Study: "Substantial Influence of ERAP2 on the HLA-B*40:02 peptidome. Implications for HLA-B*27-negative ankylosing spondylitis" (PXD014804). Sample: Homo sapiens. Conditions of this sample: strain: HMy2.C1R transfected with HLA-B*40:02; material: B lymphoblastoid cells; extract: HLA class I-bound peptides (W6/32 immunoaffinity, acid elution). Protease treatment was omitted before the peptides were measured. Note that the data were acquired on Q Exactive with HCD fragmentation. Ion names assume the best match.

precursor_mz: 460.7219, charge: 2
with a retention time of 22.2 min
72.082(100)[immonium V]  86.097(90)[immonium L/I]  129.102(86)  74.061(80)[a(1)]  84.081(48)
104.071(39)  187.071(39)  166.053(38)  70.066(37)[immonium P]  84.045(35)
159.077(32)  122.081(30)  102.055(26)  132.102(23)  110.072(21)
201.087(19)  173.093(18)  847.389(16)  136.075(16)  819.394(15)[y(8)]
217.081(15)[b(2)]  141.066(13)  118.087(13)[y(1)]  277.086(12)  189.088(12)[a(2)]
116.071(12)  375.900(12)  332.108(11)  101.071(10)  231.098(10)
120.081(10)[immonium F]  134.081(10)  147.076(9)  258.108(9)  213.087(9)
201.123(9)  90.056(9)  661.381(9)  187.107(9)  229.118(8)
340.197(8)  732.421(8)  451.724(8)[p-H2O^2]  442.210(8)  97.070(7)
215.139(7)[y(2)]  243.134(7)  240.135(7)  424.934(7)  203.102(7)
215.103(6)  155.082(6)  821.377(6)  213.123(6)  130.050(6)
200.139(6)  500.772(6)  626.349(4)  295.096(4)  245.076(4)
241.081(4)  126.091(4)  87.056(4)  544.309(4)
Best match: TDLGGFDPV
Reliability: 0.50
Next best: none close
Measured neutral mass: 919.429 Da